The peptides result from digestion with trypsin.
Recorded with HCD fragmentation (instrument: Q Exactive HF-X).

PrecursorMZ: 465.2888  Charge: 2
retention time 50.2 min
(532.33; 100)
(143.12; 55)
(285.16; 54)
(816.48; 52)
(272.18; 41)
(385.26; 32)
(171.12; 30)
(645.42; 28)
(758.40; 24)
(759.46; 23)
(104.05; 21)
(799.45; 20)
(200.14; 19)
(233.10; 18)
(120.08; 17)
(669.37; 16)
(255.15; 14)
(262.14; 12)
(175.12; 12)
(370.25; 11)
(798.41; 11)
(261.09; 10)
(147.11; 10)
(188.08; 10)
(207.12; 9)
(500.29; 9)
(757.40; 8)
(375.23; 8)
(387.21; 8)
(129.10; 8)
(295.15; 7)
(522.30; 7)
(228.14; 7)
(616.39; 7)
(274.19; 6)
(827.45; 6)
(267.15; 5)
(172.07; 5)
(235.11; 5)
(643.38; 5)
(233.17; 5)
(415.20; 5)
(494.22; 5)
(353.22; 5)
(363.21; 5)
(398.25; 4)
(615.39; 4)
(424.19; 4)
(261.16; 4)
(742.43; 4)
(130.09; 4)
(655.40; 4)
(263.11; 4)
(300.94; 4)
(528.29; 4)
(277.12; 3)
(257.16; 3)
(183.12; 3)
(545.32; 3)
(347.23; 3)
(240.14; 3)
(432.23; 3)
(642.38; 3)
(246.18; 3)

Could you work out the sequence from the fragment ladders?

Precursor record: m/z 465.2888 | charge 2+ | neutral mass 928.563 Da.

y series, C-terminal residue first, counted from water plus a proton (19.018):
y1 175.12: +156.10 = R
y2 272.18: +97.06 = P
y3 385.26: +113.08 = L/I
y4 532.33: +147.07 = F
y5 645.42: +113.09 = L/I
y6 759.46: +114.04 = N
y7 816.48: +57.02 = G
MH+ exceeds the last y ion by 113.09, corresponding to L/I

b series, reading in from the N-terminus, initial value a proton (1.007):
b2 171.12: +170.11 = possibly A + V, or G + L/I
b3 285.16: +114.04 = N
b4 398.25: +113.09 = L/I
b5 545.32: +147.07 = F
From the last b ion to the whole peptide (MH+ - H2O): 366.24 = unidentified residues

The matching peptide is LGNLFIPR; 928.549 Da is its calculated mass. These steps cannot tell L from I.

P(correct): 0.99
Peak labels: 532.33 -> y_4 | 143.12 -> a_2 | 285.16 -> b_3 | 816.48 -> y_7 | 272.18 -> y_2 | 385.26 -> y_3 | 171.12 -> b_2 | 645.42 -> y_5 | 759.46 -> y_6 | 799.45 -> y_7-NH3 | 200.14 -> int NL-CO | 120.08 -> imm F | 255.15 -> y_2-NH3 | 175.12 -> y_1 | 370.25 -> a_4 | 228.14 -> int NL | 267.15 -> b_3-H2O | 172.07 -> int GN | 233.17 -> int LF-CO | 398.25 -> b_4 | 261.16 -> int LF | 742.43 -> y_6-NH3 | 528.29 -> b_5-NH3 | 257.16 -> a_3 | 545.32 -> b_5 | 432.23 -> int GNLF